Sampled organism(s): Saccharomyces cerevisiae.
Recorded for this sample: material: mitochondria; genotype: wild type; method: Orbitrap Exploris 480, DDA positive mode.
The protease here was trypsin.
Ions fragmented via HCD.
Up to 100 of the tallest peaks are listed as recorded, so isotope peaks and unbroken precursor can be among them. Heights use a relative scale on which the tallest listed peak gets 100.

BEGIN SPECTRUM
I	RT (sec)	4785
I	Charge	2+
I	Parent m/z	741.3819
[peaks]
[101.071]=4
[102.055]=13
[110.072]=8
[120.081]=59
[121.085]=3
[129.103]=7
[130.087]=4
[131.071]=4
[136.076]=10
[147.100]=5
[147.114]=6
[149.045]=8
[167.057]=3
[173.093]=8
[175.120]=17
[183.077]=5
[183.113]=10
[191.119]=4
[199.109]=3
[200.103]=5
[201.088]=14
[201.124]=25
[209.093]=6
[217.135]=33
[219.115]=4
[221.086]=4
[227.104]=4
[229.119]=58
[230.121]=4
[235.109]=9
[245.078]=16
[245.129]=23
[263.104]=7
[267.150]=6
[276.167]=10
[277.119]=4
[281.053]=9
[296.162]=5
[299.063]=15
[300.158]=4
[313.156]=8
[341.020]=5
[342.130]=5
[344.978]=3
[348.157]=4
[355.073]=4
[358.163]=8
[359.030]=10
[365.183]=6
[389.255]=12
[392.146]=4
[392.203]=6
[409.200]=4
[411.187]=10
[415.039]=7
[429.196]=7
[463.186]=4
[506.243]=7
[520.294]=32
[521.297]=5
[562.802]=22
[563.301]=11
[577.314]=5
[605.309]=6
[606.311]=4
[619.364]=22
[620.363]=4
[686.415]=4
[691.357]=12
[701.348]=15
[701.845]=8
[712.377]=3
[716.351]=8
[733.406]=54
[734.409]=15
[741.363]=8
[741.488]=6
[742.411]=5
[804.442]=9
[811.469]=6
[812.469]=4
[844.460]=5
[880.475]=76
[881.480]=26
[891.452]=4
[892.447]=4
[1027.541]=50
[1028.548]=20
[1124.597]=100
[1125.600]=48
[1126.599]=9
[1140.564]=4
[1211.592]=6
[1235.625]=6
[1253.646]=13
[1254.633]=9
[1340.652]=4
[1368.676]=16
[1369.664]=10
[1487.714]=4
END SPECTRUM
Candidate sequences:
1. IDEPFFNVMLTR	0.99
PTMs: none; Calculated mass: 1480.7384 Da; Intensity explained: 68%; Cleavages seen: 11 of 11; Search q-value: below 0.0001; From protein: RNA-binding protein RMD9, mitochondrial (RMD9, P53140); Neutral mass: 1480.749 Da
Peak assignments: immonium E at 102.06, immonium F at 120.08, immonium F 13C at 121.09, y1 at 175.12, internal EP-CO at 199.11, a2 at 201.12, internal EP-H2O at 209.09, internal PF-CO at 217.14, internal EP at 227.10, b2 at 229.12, b2 13C at 230.12, internal DE at 245.08, internal PF at 245.13, y2 at 276.17, internal DEP at 342.13, b3 at 358.16, y3 at 389.26, internal PFFN at 506.24, y4 at 520.29, y4 13C at 521.30, y9++ at 562.80, y9++ 13C at 563.30, internal PFFNV at 605.31, internal PFFNV 13C at 606.31, y5 at 619.36, y5 13C at 620.36, y6 at 733.41, y6 13C at 734.41, y7 at 880.48, y7 13C at 881.48, y8 at 1027.54, y8 13C at 1028.55, y9 at 1124.60, y9 13C at 1125.60, y9 13C2 at 1126.60, y10-H2O at 1235.63, y10 at 1253.65, y11 at 1368.68